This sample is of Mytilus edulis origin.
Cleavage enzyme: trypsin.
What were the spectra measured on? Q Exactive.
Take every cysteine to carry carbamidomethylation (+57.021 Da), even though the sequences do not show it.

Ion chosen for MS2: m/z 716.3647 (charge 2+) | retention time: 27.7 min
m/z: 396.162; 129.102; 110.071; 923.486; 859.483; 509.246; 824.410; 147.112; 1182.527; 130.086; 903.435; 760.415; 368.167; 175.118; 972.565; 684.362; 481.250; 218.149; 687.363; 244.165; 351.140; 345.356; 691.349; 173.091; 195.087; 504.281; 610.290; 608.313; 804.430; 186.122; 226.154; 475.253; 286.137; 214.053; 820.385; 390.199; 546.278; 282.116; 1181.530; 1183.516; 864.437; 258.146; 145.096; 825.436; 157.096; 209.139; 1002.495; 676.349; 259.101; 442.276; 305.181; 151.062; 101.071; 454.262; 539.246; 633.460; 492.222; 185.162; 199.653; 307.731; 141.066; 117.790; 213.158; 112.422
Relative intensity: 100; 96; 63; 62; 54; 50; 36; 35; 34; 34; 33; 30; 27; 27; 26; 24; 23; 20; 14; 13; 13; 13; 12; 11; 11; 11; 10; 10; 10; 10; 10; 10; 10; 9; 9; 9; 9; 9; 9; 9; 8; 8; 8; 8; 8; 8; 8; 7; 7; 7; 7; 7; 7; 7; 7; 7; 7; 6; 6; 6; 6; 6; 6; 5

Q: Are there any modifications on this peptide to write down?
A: Yes, it carries oxidation on M11.

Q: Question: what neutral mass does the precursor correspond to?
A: Taking the proton mass 1.00728 off the m/z and then multiplying by 2 gives 1430.715 Da.

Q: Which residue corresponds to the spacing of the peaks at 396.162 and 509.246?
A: Gap: 113.084 | Match: leucine or isoleucine (L/I) | Residue mass: 113.084

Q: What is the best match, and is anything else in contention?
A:
1. NSGHIVTIASM(+15.99)SAK, probability 0.99

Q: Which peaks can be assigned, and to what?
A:
110.071 → immonium H
129.102 → y(1)-H2O
130.086 → y(1)-NH3
147.112 → y(1)
185.162 → internal IV-CO
195.087 → internal GH
213.158 → internal IV
218.149 → y(2)
259.101 → b(3)
282.116 → internal SGH
305.181 → y(3)
368.167 → a(4)
396.162 → b(4)
475.253 → y(5)-CH4SO
481.250 → a(5)
492.222 → b(5)-NH3
509.246 → b(5)
539.246 → y(5)
608.313 → b(6)
610.290 → y(6)
684.362 → prec-CH4SO(2+)
691.349 → b(7)-H2O
760.415 → y(8)-CH4SO
804.430 → b(8)-H2O
824.410 → y(8)
859.483 → y(9)-CH4SO
923.486 → y(9)
972.565 → y(10)-CH4SO

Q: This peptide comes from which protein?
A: Short-chain dehydrogenase/reductase 3 (MEDL_64787, A0A8S3V6M2), residues 168 to 181; the same sequence is also encoded elsewhere (other genes: 1).

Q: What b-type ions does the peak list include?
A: b3, b4, b5 and b6.

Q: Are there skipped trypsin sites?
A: No site was missed.

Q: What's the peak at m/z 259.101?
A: At m/z 259.101 the ion is b(3), which denotes the first 3 residues (NSG), charge 1+.